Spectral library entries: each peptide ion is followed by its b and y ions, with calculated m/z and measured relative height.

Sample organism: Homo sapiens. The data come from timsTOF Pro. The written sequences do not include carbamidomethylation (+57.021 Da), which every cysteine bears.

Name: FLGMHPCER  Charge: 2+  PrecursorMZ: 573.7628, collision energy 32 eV
	[999.450,18] y8
	[886.366,46] y7
	[843.364,4] b7
	[829.344,13] y6
	[698.304,58] y5
	[683.333,9] b6
	[586.281,37] b5
	[561.245,100] y4
	[464.192,33] y3
	[449.222,22] b4
	[318.181,43] b3
	[304.162,8] y2
	[261.160,12] b2

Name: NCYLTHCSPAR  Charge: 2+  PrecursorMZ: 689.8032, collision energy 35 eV
	[941.462,63] y8
	[828.378,98] y7
	[727.330,38] y6
	[652.276,16] b5
	[590.271,75] y5
	[551.228,94] b4
	[438.144,16] b3
	[430.241,78] y4
	[343.209,36] y3
	[275.081,100] b2

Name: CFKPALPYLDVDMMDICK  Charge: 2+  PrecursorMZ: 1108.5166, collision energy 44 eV
	[1499.658,18] y12
	[1090.575,18] b9
	[977.491,21] b8
	[912.362,40] y7
	[814.428,37] b7
	[797.335,40] y6
	[717.375,89] b6
	[666.295,40] y5
	[604.291,44] b5
	[535.254,75] y4
	[533.254,84] b4
	[436.201,86] b3
	[308.106,28] b2
	[307.143,100] y2

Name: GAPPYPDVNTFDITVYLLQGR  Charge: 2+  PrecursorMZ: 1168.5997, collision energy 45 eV
	[1274.569,24] b12
	[1177.658,20] y10
	[1159.542,100] b11
	[949.547,67] y8
	[911.426,27] b9
	[848.499,100] y7
	[797.383,100] b8
	[749.430,61] y6
	[698.314,51] b7
	[586.367,51] y5
	[583.287,57] b6
	[486.235,49] b5
	[473.283,55] y4
	[360.199,63] y3
	[323.171,24] b4

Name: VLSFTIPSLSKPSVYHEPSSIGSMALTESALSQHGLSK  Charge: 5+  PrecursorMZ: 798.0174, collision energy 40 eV
	[1571.298,21] y30++
	[1441.765,23] y14
	[1407.192,48] y27++
	[1265.616,11] y24++
	[1257.643,22] y12
	[1207.634,62] b23++
	[1156.596,23] y11
	[1051.033,88] y21++
	[1035.549,60] b19++
	[1027.553,31] y10
	[943.507,23] b17++
	[940.521,41] y9
	[915.475,79] y18++
	[869.484,23] y8
	[858.933,77] y17++
	[830.422,50] y16++
	[756.400,100] y7
	[685.867,65] y13++
	[679.390,90] b13++
	[669.368,60] y6
	[661.392,31] b6
	[629.325,62] y12++
	[548.308,33] b5
	[541.309,38] y5
	[514.280,23] y10++
	[435.246,60] y8++
	[404.250,62] y4
	[300.192,94] b3
	[213.160,94] b2

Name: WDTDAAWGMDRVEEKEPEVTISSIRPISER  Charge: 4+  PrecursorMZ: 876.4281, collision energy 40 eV
	[985.531,46] y17++
	[960.415,18] b16++
	[921.010,15] y16++
	[856.963,34] y15++
	[846.342,25] b7
	[792.441,100] y14++
	[679.394,41] y12++
	[660.262,30] b6
	[653.269,23] b11++
	[629.859,59] y11++
	[601.330,38] y5
	[589.225,31] b5
	[522.793,45] y9++
	[518.188,32] b4
	[403.161,18] b3
	[391.194,21] y3
	[302.114,32] b2

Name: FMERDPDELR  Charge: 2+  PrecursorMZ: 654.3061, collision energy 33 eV
	[1133.493,5] b9
	[1020.409,25] b8
	[891.367,25] b7
	[744.352,30] y6
	[679.287,73] b5
	[629.325,100] y5
	[564.260,11] b4
	[417.246,63] y3
	[408.159,10] b3
	[288.203,53] y2
	[279.116,14] b2

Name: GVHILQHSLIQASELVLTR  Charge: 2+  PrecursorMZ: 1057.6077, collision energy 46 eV
	[1226.700,44] b11
	[1129.658,37] y10
	[1098.642,41] b10
	[1016.573,61] y9
	[872.474,19] b8
	[648.383,54] b6
	[520.324,36] b5
	[407.240,100] b4
	[389.251,76] y3
	[294.156,85] b3

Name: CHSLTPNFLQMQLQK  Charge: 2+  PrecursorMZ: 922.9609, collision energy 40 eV
	[1547.825,8] y13
	[1460.793,27] y12
	[1347.709,46] y11
	[1329.608,8] b11
	[1246.661,8] y10
	[1149.609,18] y9
	[1070.509,50] b9
	[1035.566,30] y8
	[957.425,8] b8
	[888.497,7] y7
	[810.356,17] b7
	[775.413,25] y6
	[647.354,15] y5
	[599.261,77] b5
	[516.314,65] y4
	[498.213,64] b4
	[388.255,37] y3
	[385.129,27] b3
	[298.097,100] b2
	[275.171,32] y2

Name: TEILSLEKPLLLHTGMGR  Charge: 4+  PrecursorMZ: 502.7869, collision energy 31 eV
	[1551.868,4] y14
	[1222.709,16] y11
	[1094.614,17] y10
	[997.561,36] y9
	[884.477,4] y8
	[832.979,27] y15++
	[776.437,24] y14++
	[771.393,33] y7
	[732.921,44] y13++
	[676.379,26] y12++
	[658.309,100] y6
	[611.858,32] y11++
	[547.811,56] y10++
	[544.298,13] b5
	[521.250,68] y5
	[506.290,21] b9++
	[499.284,23] y9++
	[457.266,5] b4
	[442.742,12] y8++
	[420.202,72] y4
	[386.200,34] y7++
	[363.181,28] y3
	[344.182,17] b3
	[329.658,26] y6++
	[232.140,21] y2
	[231.098,24] b2

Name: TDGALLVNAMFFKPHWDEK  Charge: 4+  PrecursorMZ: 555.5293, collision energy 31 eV
	[1364.646,3] y10
	[1233.605,15] y9
	[1086.537,13] y8
	[1059.527,13] y18++
	[939.468,19] y7
	[937.985,20] y15++
	[881.443,18] y14++
	[855.457,8] b9
	[824.901,7] y13++
	[811.373,100] y6
	[784.420,15] b8
	[775.366,17] y12++
	[718.345,15] y11++
	[714.321,39] y5
	[704.868,22] b13++
	[682.826,26] y10++
	[670.377,16] b7
	[617.306,15] y9++
	[577.262,59] y4
	[571.309,28] b6
	[543.772,13] y8++
	[470.238,22] y7++
	[458.225,48] b5
	[406.190,12] y6++
	[391.182,25] y3
	[357.664,15] y5++
	[345.140,45] b4
	[289.134,15] y4++
	[276.155,24] y2
	[274.103,50] b3
	[217.082,26] b2